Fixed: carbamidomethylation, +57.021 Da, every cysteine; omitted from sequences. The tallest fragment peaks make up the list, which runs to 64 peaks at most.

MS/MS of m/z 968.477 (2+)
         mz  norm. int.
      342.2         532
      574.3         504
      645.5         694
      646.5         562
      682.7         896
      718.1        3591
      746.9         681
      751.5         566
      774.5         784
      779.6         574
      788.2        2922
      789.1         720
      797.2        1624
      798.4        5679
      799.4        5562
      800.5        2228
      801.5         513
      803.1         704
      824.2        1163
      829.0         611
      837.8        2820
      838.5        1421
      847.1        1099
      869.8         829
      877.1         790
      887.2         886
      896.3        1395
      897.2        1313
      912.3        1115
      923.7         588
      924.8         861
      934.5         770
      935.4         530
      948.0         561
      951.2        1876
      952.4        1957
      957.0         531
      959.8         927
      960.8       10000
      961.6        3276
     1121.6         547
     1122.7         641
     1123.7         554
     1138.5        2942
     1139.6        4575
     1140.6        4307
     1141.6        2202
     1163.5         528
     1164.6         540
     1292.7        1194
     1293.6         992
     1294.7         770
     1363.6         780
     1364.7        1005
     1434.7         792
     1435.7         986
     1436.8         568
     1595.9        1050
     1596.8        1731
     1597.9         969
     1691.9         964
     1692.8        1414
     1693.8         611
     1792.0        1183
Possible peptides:
  NARPPFDCGFEAAGTVVK: 0.90
Calculated monoisotopic mass: 1934.9309 Da; Cleavages seen: 5 of 17; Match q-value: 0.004; Precursor neutral mass: 1934.939 Da
Assignments: 574.3 [y6]; 645.5 [y7]; 774.5 [y8]; 1138.5 [y11]; 342.2 [b3]; 798.4 [b7]; 1121.6 [y11-NH3]

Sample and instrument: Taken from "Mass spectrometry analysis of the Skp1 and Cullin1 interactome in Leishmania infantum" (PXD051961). Sample organism: Leishmania infantum. Conditions of this sample: material: promastigote cells; genotype: 3xmyc-mCherry::CUL1 tagged; treatment: anti-myc pull-down, bait CUL1; extract: anti-myc immunoprecipitate, on-bead tryptic digest. The peptides come from proteins digested with trypsin. Recorded with CID fragmentation (instrument: LTQ Orbitrap Velos). Fragment tolerance: 0.5 m/z.